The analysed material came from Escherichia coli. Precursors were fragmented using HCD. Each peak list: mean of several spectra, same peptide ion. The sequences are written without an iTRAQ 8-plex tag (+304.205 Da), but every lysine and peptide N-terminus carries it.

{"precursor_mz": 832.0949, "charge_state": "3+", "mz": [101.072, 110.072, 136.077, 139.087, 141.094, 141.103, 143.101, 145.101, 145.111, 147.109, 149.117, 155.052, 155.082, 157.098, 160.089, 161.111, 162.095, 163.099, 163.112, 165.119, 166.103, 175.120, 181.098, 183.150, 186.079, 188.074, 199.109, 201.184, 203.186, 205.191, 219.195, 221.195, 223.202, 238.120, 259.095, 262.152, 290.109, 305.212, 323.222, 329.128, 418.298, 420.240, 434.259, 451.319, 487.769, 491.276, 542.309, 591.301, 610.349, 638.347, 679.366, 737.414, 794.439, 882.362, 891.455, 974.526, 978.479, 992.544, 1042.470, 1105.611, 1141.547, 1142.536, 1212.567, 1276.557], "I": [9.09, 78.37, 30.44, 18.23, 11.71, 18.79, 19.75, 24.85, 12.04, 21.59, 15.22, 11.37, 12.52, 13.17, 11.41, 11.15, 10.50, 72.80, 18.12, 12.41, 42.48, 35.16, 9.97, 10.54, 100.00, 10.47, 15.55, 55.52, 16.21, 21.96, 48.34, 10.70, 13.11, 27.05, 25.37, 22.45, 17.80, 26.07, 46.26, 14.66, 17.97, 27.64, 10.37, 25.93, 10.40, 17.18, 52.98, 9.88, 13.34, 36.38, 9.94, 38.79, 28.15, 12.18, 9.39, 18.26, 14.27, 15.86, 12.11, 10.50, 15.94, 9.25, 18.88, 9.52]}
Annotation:
175.12 → y1 +R
542.31 → y6
679.37 → y7 +H
1042.47 → y10 +SM[+15.9949]E
1276.56 → y12 +AY
420.24 → b1 +D
491.28 → b2 +A
638.35 → b3 +F
737.41 → b4 +V
794.44 → b5 +G
992.54 → b7 +PT
1105.61 → b8 +L
891.46 → y9-CH4SO
978.48 → y10-CH4SO
1141.55 → y11-CH4SO
1212.57 → y12-CH4SO
974.53 → b7-H2O
610.35 → a3
110.07 → immonium H
136.08 → immonium Y
305.21 → tag ion
1142.54 → y11-CH4SO isotope
Peptide call: DAFVGPTLIAYSM[+15.9949]EHPGAAAR
How sure: confident
Other contenders: -
Modified residues: oxidation on M13
Share of listed intensity explained: 36%
Bond coverage: 12 of 20
Protein's organism: Escherichia coli